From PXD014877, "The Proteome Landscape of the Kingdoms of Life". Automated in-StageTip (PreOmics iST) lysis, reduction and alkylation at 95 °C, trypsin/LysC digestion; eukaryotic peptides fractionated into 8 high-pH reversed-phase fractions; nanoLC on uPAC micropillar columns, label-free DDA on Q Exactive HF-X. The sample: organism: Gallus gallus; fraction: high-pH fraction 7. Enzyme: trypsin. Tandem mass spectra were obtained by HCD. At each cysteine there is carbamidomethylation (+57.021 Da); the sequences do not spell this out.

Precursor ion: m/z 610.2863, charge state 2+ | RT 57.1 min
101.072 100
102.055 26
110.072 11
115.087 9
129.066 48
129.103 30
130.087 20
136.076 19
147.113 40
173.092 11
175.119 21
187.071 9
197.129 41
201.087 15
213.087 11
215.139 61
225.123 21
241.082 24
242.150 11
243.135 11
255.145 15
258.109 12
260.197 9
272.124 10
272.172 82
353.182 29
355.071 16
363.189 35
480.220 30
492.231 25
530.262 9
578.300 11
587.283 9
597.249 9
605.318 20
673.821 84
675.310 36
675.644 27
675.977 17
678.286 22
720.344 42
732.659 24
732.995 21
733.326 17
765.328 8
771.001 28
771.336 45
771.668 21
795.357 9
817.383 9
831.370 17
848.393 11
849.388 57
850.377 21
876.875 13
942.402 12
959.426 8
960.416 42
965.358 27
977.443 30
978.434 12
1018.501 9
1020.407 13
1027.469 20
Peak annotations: 147.113 y1; 363.189 y3; 492.231 y4; 605.318 y5; 720.344 y6; 849.388 y7; 977.443 y8; 243.135 b2; 129.103 y1-H2O; 130.087 y1-NH3; 831.370 y7-H2O; 959.426 y8-H2O; 960.416 y8-NH3; 480.220 y8-H2O^2; 225.123 b2-H2O; 353.182 b3-H2O; 597.249 b5-H2O; 102.055 a1; 215.139 a2; 101.072 imm. Q
Ranked matches:
1) ELQEDLESEK (0.99)
Formula: C50H82N12O23
Monoisotopic mass: 1218.5616 Da
Precursor mass error: -2.9 ppm
Bonds covered: 7 of 9
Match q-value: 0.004
Precursor neutral mass: 1218.558 Da